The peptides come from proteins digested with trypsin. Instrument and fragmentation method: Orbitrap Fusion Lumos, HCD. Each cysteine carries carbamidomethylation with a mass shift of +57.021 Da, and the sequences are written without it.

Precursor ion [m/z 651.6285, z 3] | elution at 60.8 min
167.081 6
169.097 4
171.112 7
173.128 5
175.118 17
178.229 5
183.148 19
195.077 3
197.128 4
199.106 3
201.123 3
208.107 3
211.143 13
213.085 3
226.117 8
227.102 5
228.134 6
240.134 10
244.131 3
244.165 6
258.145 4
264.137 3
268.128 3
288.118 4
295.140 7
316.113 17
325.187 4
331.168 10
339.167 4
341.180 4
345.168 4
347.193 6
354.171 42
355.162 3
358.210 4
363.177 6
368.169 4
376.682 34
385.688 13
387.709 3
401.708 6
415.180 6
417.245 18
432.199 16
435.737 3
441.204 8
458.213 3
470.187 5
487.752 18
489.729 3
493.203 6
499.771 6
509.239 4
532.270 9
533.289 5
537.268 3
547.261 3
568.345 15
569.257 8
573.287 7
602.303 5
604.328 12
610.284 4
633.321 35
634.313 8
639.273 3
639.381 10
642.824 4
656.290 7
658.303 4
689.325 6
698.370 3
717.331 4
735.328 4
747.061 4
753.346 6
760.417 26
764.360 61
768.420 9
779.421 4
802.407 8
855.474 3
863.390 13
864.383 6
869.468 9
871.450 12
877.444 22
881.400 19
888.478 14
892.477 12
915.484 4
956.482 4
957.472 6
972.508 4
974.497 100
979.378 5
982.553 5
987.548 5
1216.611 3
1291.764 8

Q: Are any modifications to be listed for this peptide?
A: Yes. Mods: phosphorylation on S6.

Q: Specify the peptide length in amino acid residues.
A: 16 residues in total.

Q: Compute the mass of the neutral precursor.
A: Taking the proton mass 1.00728 off the m/z and then multiplying by 3 gives 1951.864 Da.

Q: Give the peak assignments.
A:
175.118	y1
417.245	y3
532.270	y4
633.321	y5
764.360	y6
877.444	y7
974.497	y8
487.752	y8^2
258.145	b2
979.378	b8
956.482	y8-H2O
957.472	y8-NH3
240.134	b2-H2O
355.162	b3-H2O
470.187	b4-H2O
569.257	b5-H2O
656.290	b6-H3PO4
753.346	b7-H3PO4
881.400	b8-H3PO4
441.204	b8-H3PO4^2
489.729	b9-H3PO4^2

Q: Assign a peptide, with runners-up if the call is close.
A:
1. EKDDVS(+79.97)PQPLMTDLER | firm, 99%

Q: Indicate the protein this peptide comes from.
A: Vacuolar protein sorting 13D (Vps13d, B1ART2), residues 1134 to 1149.

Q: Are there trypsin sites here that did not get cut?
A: No cut occurred after K2, so the count is 1.